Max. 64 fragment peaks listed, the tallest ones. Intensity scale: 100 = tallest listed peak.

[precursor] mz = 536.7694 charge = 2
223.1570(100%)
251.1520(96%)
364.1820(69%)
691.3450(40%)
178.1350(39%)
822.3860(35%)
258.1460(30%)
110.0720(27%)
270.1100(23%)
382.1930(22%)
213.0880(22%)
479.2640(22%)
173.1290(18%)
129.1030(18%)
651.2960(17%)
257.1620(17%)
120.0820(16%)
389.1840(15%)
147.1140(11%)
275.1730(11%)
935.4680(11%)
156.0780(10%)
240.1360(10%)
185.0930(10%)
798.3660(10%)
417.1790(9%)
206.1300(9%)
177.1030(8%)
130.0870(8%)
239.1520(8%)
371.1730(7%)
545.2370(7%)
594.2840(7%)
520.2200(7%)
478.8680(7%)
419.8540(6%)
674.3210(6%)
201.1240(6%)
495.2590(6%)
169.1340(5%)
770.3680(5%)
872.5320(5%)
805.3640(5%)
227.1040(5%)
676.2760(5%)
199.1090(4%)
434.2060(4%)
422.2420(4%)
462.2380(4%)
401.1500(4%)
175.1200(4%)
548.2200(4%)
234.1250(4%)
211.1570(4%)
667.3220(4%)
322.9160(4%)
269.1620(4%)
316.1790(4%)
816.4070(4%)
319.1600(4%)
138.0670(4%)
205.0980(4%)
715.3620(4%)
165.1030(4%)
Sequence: HLMPDGFQK [near certain]
PTMs: none
Formula: C48H73N13O13S
Theoretical neutral mass: 1071.5172 Da
Precursor mass error: +6.6 ppm
Bond coverage: 7 of 8
Species: Mytilus galloprovincialis
Precursor neutral mass: 1071.524 Da
Assignments: 110.0720 = Imm-H; 120.0820 = Imm-F; 129.1030 = y1-H2O; 130.0870 = y1-NH3; 147.1140 = y1; 177.1030 = internal GF-CO; 185.0930 = internal PD-CO; 205.0980 = internal GF; 213.0880 = internal PD; 223.1570 = a2; 240.1360 = y4++; 251.1520 = b2; 257.1620 = y2-H2O; 258.1460 = y2-NH3; 270.1100 = internal PDG; 275.1730 = y2; 364.1820 = b3-H2O; 382.1930 = b3; 401.1500 = internal MPDG; 417.1790 = internal PDGF; 422.2420 = y3; 462.2380 = y4-NH3; 479.2640 = y4; 545.2370 = internal PDGFQ; 651.2960 = b6; 674.3210 = y6-NH3; 691.3450 = y6; 770.3680 = a7; 798.3660 = b7; 805.3640 = y7-NH3; 822.3860 = y7; 935.4680 = y8

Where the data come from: organism=Mytilus galloprovincialis. Marine mussels were exposed for 3 days to benzo[a]pyrene, fullerene (nC60) or mixtures of benzo[a]pyrene with 1 mg/L nC60, against a DMSO vehicle control, to study the interaction of the two contaminants. Label-free shotgun proteomics of digestive gland tissue (3 pooled mussels per replicate) was used alongside DNA damage biomarkers and chemical uptake measurements. Conditions of this sample: material: digestive gland. Peptides were generated by digestion with trypsin. The instrument used was LTQ Orbitrap Velos.